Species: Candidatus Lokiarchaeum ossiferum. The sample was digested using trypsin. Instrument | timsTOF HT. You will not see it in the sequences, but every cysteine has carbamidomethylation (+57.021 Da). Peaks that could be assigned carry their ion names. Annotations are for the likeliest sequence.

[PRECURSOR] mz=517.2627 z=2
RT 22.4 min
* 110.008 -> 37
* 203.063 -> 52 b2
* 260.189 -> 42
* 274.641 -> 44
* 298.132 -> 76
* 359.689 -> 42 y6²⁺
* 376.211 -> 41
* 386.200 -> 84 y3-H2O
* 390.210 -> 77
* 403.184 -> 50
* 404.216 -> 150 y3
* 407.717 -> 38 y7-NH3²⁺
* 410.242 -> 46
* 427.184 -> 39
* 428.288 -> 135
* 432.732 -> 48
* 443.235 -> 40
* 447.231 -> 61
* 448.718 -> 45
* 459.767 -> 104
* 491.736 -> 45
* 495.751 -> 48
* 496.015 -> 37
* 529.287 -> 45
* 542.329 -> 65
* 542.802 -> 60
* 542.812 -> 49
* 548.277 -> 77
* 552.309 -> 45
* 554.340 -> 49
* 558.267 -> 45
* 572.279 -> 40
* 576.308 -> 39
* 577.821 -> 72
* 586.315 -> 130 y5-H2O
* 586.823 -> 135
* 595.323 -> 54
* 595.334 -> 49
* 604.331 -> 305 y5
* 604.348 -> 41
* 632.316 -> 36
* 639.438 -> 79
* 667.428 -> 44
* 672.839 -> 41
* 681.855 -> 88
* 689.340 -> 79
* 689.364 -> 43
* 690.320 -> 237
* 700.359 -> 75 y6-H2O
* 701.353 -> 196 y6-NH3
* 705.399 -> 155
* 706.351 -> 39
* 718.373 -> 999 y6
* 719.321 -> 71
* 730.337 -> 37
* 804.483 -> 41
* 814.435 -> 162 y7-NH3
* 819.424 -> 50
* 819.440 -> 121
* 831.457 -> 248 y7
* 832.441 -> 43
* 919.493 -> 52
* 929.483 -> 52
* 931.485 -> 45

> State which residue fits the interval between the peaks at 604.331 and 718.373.
The match is asparagine (N): gap 114.042, residue mass 114.043.

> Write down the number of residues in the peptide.
9 amino acid residues.

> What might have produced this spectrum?
DSINSLQEK (85%)

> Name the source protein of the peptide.
Ribophorin 1 superfamily protein (NEF87_004444, A0ABY6HXA6), residues 566 to 574.

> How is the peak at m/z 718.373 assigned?
The ion y6 gives the peak at m/z 718.373; it corresponds to the last 6 residues (NSLQEK), charge 1+.